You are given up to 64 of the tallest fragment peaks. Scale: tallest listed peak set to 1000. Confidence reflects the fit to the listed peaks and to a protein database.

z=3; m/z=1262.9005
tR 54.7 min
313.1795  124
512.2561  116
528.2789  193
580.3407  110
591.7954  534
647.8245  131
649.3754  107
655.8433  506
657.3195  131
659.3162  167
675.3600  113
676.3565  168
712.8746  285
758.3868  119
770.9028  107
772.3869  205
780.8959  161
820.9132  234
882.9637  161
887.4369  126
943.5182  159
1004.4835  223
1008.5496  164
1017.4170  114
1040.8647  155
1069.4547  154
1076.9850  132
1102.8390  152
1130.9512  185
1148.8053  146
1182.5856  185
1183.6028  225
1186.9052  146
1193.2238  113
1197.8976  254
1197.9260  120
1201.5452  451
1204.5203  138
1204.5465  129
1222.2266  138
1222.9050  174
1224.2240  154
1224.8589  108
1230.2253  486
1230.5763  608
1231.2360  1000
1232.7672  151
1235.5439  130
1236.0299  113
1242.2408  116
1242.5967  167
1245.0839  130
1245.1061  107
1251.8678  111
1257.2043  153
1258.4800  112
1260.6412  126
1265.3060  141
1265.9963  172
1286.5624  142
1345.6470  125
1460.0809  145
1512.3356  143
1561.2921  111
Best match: HNLFEDNM(+15.99)ALPS(+79.97)ESVS(+79.97)SLTDLKPPTGSNQASPAR [10%]; else HNLFEDNM(+15.99)ALPS(+79.97)ES(+79.97)VSSLTDLKPPTGSNQASPAR [10%]; else HNLFEDNM(+15.99)ALPS(+79.97)ESVSS(+79.97)LTDLKPPTGSNQASPAR [10%]; else HNLFEDNM(+15.99)ALPSES(+79.97)VSS(+79.97)LTDLKPPTGSNQASPAR [5%]
The site of the modification is ambiguous.
Precursor neutral mass: 3785.680 Da
Matched peaks (best match):
* 887.44 = y9
* 1182.59 = y12
* 591.80 = y12^2
* 655.84 = y13^2
* 512.26 = b4
* 1017.42 = b8
* 1201.55 = b10
* 1236.03 = y23-H2O^2
* 1230.23 = prec-H3PO4^3
* 1257.20 = prec-NH3^3

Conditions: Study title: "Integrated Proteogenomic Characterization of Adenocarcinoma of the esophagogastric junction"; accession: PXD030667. Sample origin: Homo sapiens. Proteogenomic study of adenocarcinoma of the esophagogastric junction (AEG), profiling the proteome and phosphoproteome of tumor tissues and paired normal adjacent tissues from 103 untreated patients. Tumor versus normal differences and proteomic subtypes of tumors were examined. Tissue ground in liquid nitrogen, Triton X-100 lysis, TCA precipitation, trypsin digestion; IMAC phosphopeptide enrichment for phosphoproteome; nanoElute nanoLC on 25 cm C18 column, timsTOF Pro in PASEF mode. Proteins were proteolysed with trypsin.